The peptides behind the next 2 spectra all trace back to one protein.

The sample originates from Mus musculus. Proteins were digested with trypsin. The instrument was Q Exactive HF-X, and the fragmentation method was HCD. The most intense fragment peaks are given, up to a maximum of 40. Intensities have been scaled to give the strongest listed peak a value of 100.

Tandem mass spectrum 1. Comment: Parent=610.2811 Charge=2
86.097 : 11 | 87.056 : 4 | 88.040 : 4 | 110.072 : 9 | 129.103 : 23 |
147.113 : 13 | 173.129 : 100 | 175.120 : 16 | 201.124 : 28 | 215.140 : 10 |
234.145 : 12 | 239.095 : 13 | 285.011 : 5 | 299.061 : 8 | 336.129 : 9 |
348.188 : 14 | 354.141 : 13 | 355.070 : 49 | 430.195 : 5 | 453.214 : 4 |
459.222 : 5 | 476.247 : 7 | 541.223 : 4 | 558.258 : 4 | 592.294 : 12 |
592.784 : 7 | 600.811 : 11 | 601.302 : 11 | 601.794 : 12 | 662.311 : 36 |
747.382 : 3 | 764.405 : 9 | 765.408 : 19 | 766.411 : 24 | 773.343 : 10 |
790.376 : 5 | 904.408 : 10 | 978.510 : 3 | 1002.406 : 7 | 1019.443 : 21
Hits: {"SLDNQGEQNSK": "99%"}
Assigned peaks: 86.097 -> imm L/I | 87.056 -> imm N | 88.040 -> imm D | 129.103 -> y1-H2O | 147.113 -> y1 | 173.129 -> a2 | 201.124 -> b2 | 234.145 -> y2 | 348.188 -> y3 | 430.195 -> b4 | 459.222 -> y4-NH3 | 476.247 -> y4 | 541.223 -> b5-NH3 | 558.258 -> b5 | 662.311 -> y6 | 773.343 -> y7-NH3 | 790.376 -> y7 | 904.408 -> y8 | 1002.406 -> y9-NH3 | 1019.443 -> y9

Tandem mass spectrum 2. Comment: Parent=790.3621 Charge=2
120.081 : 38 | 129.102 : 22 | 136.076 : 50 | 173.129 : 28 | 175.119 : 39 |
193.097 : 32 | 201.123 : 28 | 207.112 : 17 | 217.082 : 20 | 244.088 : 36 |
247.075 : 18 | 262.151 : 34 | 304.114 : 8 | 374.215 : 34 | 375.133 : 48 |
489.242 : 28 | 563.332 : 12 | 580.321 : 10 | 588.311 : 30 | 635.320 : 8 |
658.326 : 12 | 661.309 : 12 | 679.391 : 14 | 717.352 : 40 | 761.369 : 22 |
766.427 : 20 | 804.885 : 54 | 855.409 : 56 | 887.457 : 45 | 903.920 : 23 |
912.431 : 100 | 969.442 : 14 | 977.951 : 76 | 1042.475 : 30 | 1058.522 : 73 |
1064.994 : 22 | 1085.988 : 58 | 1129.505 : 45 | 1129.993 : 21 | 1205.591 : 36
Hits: {"MDQFGNGLEVDQAR": "99%"}
Assigned peaks: 120.081 -> imm F | 175.119 -> y1 | 247.075 -> b2 | 374.215 -> y3 | 375.133 -> b3 | 489.242 -> y4 | 588.311 -> y5 | 658.326 -> y12-H2O++ | 717.352 -> y6 | 887.457 -> y8 | 1058.522 -> y10 | 1205.591 -> y11

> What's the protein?
Exonuclease 1 (Exo1, Q9QZ11).

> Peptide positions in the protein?
MDQFGNGLEVDQAR (186-199), SLDNQGEQNSK (702-712).

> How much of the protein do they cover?
3% (25 of 837 residues).